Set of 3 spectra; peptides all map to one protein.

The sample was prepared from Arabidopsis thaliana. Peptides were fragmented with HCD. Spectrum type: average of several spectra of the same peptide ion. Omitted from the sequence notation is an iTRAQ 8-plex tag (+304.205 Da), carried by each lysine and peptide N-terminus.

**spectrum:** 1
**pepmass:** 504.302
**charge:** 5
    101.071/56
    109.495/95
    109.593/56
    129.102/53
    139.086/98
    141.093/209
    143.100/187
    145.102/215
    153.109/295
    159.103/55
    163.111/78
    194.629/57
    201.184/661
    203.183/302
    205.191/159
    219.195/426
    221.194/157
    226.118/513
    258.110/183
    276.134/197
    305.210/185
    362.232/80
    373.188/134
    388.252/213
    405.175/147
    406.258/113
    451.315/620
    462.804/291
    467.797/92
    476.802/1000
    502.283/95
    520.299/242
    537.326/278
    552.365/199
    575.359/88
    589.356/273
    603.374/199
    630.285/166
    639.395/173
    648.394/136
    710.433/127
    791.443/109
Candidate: TNKPQFQEIIASTK, 99%
Assigned peaks: 451.315 [y1] | 552.365 [y2] | 639.395 [y3] | 710.433 [y4] | 406.258 [b1] | 520.299 [b2] | 476.802 [b3^2] | 589.356 [b5^2] | 791.443 [b8^2] | 502.283 [b2-H2O] | 467.797 [b3-H2O^2] | 373.188 [internal PQF] | 405.175 [internal FQE] | 630.285 [internal PQFQE] | 101.071 [imm Q] | 305.210 [cleaved tag]

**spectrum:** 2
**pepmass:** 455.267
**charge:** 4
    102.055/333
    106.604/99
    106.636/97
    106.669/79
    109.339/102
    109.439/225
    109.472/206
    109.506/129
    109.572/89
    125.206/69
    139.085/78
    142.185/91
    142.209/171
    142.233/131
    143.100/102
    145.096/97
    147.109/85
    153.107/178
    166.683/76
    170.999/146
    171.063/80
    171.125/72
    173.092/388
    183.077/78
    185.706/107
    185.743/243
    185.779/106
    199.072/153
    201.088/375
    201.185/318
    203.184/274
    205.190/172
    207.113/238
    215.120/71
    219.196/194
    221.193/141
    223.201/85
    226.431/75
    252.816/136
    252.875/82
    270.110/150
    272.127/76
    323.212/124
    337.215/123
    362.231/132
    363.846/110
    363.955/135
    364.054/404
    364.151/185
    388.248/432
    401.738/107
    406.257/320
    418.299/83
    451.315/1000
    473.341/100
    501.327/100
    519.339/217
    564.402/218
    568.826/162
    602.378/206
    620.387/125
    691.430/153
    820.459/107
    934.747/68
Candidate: TLTAEAESFLK, 99%
Assigned peaks: 451.315 [y1] | 564.402 [y2] | 406.257 [b1] | 519.339 [b2] | 620.387 [b3] | 691.430 [b4] | 820.459 [b5] | 501.327 [b2-H2O] | 602.378 [b3-H2O] | 272.127 [internal AEA] | 364.151 [internal ESF] | 102.055 [imm E]

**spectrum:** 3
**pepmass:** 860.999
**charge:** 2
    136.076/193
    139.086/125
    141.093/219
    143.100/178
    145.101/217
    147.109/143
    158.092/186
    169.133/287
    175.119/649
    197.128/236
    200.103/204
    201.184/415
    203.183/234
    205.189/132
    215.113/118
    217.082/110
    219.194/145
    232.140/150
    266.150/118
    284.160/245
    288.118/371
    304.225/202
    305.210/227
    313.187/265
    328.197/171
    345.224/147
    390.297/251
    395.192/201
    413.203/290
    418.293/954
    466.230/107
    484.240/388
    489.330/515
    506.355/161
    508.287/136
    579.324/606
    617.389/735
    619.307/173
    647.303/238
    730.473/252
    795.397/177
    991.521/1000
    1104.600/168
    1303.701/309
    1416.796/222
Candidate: IAQIPVSEAYLGR, 99%
Assigned peaks: 175.119 [y1] | 232.140 [y2] | 345.224 [y3] | 508.287 [y4] | 579.324 [y5] | 795.397 [y7] | 991.521 [y9] | 1104.600 [y10] | 1303.701 [y12] | 418.293 [b1] | 489.330 [b2] | 617.389 [b3] | 730.473 [b4] | 158.092 [y1-NH3] | 215.113 [y2-NH3] | 328.197 [y3-NH3] | 390.297 [a1] | 169.133 [internal PV-CO] | 197.128 [internal PV] | 200.103 [internal AQ] | 217.082 [internal SE] | 266.150 [internal PVS-H2O] | 284.160 [internal PVS] | 288.118 [internal SEA] | 313.187 [internal AQI] | 413.203 [internal PVSE] | 484.240 [internal PVSEA] | 647.303 [internal PVSEAY] | 136.076 [imm Y] | 305.210 [cleaved tag]

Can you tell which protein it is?
ATP synthase subunit alpha, chloroplastic (atpA, P56757).

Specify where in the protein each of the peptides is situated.
IAQIPVSEAYLGR (95-107), TNKPQFQEIIASTK (467-480), TLTAEAESFLK (481-491).

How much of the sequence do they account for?
38 of the 507 residues, or 7%.